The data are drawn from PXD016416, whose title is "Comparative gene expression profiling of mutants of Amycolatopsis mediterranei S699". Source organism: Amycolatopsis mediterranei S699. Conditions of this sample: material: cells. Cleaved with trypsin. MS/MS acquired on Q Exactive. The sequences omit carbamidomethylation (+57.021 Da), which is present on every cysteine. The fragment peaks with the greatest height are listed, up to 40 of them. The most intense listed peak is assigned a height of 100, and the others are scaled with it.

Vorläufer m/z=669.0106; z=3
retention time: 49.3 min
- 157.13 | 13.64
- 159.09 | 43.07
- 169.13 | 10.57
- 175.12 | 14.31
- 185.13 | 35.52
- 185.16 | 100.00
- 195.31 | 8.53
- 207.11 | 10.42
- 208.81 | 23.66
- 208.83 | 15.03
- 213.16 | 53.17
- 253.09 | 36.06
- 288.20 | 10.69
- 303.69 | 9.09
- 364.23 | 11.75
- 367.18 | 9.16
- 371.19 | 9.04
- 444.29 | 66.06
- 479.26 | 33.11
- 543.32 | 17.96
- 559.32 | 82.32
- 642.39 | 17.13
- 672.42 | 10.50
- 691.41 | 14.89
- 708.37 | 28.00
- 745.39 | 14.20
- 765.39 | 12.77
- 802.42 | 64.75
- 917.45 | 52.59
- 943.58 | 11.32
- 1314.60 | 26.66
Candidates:
  LVLLHDPDGQDGWDGVLR 99%
Chemical formula: C89H137N25O28; Monoisotopic mass: 2004.0065 Da; Precursor mass error: +1.7 ppm; Matched intensity: 72%; Bonds covered: 9 of 17; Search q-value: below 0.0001; Protein: DUF3000 domain-containing protein (RAM_13430, A0A9R0NV40); Location: 55-72; Taxon: Amycolatopsis mediterranei; Observed mass: 2004.010 Da
Interpreted peaks:
- W immonium, 159.09
- y1, 175.12
- a2, 185.16
- b2, 213.16
- HD internal, 253.09
- y2, 288.20
- LLH internal, 364.23
- y4, 444.29
- LLHD internal, 479.26
- y5, 559.32
- b6, 691.41
- y6, 745.39
- y7, 802.42
- y8, 917.45
- y12, 1314.60